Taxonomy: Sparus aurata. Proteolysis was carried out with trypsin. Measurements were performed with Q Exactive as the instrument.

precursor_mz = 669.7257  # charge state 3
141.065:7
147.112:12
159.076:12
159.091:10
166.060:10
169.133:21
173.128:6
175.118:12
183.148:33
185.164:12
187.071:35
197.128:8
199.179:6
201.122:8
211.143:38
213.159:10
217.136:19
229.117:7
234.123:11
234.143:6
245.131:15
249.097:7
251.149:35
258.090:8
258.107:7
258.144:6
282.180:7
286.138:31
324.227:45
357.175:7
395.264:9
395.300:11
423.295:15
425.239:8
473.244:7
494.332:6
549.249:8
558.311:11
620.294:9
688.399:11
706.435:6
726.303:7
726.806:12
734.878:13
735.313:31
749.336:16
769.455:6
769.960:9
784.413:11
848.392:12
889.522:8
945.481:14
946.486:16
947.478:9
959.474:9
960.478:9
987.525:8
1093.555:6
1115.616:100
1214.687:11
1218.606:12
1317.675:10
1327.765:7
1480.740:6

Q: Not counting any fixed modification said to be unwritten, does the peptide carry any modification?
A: No reportable modification.

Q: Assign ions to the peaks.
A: 147.112 = y(1); 234.143 = y(2); 889.522 = y(8); 1115.616 = y(10); 558.311 = y(10) 2+; 1214.687 = y(11); 1327.765 = y(12); 769.455 = y(14) 2+; 187.071 = b(2); 286.138 = b(3); 159.076 = a(2); 258.144 = a(3); 282.180 = int. LAP; 324.227 = int. PLL; 395.264 = int. LAPL; 423.295 = int. PLLV; 769.960 = y(14) 2+ isotope

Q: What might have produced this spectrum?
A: GEVLAPLLVPEGVVFRPSK, probability 99%

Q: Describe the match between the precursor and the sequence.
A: Computed m/z 669.7261, giving -0.6 ppm error.

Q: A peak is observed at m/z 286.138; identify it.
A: Ion: b(3). m/z: 286.138. Corresponds to the first 3 residues (GEV), charge 1+.